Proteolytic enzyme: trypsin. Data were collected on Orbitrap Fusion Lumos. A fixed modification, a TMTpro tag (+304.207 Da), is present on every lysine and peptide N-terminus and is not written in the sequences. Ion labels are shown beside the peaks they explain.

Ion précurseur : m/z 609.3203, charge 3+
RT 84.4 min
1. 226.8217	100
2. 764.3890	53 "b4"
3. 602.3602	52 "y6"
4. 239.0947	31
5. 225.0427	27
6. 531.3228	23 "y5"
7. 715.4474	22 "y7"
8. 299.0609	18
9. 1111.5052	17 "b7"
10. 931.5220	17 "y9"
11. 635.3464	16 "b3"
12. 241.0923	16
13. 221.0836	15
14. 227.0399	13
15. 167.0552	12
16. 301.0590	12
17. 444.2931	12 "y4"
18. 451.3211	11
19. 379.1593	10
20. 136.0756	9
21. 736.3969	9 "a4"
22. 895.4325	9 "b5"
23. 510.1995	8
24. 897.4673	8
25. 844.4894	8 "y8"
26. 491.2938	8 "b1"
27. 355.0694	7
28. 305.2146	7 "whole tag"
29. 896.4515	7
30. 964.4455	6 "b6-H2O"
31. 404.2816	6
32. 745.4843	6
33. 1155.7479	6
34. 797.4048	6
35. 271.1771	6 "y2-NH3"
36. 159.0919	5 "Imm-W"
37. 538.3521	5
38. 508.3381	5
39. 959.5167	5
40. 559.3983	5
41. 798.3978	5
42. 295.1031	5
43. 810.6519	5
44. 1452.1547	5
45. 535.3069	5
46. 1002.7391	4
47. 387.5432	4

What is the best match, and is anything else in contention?
WSGEMSEIASGVLR [99%]

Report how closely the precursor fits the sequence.
Calculated m/z: 609.3194; error: +1.4 ppm.

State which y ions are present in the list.
y4, y5, y6, y7, y8 and y9.

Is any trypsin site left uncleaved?
There are none.